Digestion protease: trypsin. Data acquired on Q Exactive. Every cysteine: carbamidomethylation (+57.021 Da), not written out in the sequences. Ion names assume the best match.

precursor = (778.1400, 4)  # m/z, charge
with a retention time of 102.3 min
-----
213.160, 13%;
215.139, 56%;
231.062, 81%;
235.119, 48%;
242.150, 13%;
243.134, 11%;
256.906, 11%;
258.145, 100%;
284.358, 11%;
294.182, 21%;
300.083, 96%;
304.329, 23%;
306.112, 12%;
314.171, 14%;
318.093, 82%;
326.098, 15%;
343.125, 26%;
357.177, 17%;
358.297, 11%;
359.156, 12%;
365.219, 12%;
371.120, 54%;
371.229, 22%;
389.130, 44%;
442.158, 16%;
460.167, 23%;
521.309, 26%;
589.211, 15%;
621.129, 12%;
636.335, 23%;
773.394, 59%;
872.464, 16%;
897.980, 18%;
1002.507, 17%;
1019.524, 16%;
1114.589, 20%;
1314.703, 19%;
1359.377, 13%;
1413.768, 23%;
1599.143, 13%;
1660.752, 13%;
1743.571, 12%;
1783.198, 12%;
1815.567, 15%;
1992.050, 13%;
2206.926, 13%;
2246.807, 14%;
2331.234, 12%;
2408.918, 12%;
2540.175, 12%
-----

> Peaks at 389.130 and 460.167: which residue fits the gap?
Gap 71.037: alanine (A), residue mass 71.037.

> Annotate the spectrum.
int(EL-CO) (215.139) | b2 (231.062) | int(PH) (235.119) | int(LQ) (242.150) | int(EL) (243.134) | int(LSG) (258.145) | y2 (294.182) | b3-H2O (300.083) | int(AEL) (314.171) | b3 (318.093) | int(LQD) (357.177) | int(SAAE) (359.156) | y3 (365.219) | b4-H2O (371.120) | int(LSGL) (371.229) | b4 (389.130) | b5-H2O (442.158) | b5 (460.167) | y5 (521.309) | b6 (589.211) | y6 (636.335) | y7 (773.394) | y8 (872.464) | y16^2 (897.980) | y18^2 (1019.524) | y10 (1114.589) | y12 (1314.703) | y13 (1413.768)

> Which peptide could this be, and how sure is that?
DDSAAELSGLLQDPHFVSLLEVHDGVAFK
Chance of being right: 99%

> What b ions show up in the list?
b2, b3, b4, b5 and b6.

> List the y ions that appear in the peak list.
y2, y3, y5, y6, y7, y8, y10, y12, y13, y16 and y18.